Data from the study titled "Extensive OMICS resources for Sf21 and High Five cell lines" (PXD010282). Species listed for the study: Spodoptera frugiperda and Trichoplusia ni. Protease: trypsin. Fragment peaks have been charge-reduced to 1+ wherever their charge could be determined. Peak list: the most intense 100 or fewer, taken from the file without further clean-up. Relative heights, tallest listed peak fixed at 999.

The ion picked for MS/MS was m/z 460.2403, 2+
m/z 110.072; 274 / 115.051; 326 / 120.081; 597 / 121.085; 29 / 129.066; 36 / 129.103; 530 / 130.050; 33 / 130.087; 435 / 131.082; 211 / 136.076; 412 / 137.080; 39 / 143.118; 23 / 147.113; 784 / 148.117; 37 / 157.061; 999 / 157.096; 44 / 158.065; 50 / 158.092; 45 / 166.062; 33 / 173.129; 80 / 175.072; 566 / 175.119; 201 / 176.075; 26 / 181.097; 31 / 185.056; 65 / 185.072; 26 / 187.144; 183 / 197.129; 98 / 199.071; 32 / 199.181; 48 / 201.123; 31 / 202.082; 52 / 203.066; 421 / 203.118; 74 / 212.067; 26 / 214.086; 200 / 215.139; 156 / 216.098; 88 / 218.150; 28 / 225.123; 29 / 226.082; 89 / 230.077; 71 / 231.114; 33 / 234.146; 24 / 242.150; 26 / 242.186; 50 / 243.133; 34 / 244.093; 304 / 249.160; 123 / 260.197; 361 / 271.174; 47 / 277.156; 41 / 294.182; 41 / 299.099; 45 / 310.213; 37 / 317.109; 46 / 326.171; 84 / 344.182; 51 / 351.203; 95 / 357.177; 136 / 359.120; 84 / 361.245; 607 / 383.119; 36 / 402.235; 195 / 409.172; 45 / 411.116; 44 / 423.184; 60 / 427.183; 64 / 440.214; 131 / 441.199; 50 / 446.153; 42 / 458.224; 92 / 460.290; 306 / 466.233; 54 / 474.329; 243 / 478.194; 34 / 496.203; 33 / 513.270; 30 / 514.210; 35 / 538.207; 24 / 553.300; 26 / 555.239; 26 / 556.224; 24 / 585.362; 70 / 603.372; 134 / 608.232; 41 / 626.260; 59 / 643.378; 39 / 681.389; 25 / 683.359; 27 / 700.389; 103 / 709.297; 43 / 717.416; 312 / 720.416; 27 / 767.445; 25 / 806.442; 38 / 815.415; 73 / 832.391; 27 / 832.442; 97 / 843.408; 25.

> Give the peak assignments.
147.11 → y1+ +K
260.20 → y2+ +L
361.25 → y3+ +T
474.33 → y4+ +I
603.37 → y5+ +E
717.42 → y6+ +N
832.44 → y7+ +D
203.07 → b2+ +SD
317.11 → b3+ +N
446.15 → b4+ +E
129.10 → y1-H2O+
130.09 → y1-NH3+
242.19 → y2-H2O+
585.36 → y5-H2O+
700.39 → y6-NH3+
815.42 → y7-NH3+
185.06 → b2-H2O+
299.10 → b3-H2O+
175.07 → a2+
326.17 → internal-EIT-H2O
344.18 → internal-EIT
357.18 → internal-NEI
359.12 → internal-DNE
458.22 → internal-NEIT
148.12 → y1+ 13C
176.08 → a2+ 13C

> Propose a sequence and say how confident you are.
SDNEITLK
Match probability: 0.99
Alternatives: none

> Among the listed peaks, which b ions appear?
b2, b3 and b4.